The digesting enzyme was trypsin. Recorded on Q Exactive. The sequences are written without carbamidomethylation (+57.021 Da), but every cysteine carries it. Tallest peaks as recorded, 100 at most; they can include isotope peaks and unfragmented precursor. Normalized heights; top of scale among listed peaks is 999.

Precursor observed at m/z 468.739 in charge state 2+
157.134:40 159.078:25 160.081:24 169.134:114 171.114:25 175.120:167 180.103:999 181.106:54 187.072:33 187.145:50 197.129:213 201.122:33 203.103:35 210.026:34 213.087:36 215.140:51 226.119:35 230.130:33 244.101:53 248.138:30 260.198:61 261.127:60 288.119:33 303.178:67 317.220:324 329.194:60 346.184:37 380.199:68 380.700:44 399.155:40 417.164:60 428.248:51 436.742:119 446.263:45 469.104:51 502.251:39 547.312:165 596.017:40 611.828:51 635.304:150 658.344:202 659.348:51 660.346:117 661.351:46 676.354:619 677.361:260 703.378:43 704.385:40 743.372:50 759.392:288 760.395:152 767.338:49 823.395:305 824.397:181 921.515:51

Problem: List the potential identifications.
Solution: LM[Oxidation]ETEGLK 99%

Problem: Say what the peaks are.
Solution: 676.354 is y6, 317.220 is y3, 823.395 is y7, 759.392 is y7-CH4SO, 677.361 is y6 13C, 197.129 is b2-CH4SO, 658.344 is y6-H2O, 824.397 is y7 13C, 547.312 is y5, 760.395 is y7-CH4SO 13C, 436.742 is prec-CH4SO(2+), 260.198 is y2, 417.164 is int. ETEG, 261.127 is b2, 659.348 is y6-H2O 13C, 428.248 is y4-H2O, 446.263 is y4, 288.119 is int. TEG

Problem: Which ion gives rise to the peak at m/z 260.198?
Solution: The ion y2 accounts for m/z 260.198: the last 2 residues (LK), charge 1+.

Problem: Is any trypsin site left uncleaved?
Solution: No missed cleavages.